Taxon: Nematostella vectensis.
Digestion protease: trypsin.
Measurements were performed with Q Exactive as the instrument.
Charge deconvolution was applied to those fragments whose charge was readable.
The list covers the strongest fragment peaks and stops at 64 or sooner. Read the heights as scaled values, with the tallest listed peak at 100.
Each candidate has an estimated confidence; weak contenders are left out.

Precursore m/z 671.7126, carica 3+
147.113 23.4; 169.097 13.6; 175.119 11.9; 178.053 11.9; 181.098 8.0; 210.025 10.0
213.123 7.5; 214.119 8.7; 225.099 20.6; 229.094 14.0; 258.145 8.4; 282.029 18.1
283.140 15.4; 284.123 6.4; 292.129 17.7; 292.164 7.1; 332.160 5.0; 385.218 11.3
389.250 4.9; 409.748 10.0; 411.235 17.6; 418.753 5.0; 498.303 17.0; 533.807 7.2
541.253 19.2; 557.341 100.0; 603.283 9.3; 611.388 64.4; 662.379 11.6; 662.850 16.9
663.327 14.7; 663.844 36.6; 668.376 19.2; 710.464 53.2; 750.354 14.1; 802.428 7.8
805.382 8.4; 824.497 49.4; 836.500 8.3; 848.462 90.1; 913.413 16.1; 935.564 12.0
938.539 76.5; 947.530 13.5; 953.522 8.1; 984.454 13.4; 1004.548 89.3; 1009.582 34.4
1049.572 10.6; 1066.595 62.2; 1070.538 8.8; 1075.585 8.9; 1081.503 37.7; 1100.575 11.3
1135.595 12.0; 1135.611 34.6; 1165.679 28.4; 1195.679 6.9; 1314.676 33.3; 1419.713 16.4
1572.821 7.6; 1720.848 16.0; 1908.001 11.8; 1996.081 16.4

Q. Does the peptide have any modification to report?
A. No.

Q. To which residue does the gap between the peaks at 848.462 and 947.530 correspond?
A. A gap of 99.068 fits valine (V), residue mass 99.068.

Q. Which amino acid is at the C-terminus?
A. Lysine, symbol K.

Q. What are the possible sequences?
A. RLDILVNNAGVYQPANKK
Certainty: confident, 99%

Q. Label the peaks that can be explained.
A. y1 (147.113), y3 (389.250), y5 (557.341), y7 (848.462), y8 (947.530), y9 (1004.548), y10 (1075.585), b3 (385.218), b4 (498.303), b5 (611.388), b6 (710.464), b7 (824.497), b8 (938.539), b9 (1009.582), b10 (1066.595), b10^2+ (533.807), b11 (1165.679), y6-17 (668.376), b10-17 (1049.572), PA internal (169.097), VN internal (214.119), NN internal (229.094), PAN internal (283.140), YQ internal (292.129), PANK internal (411.235)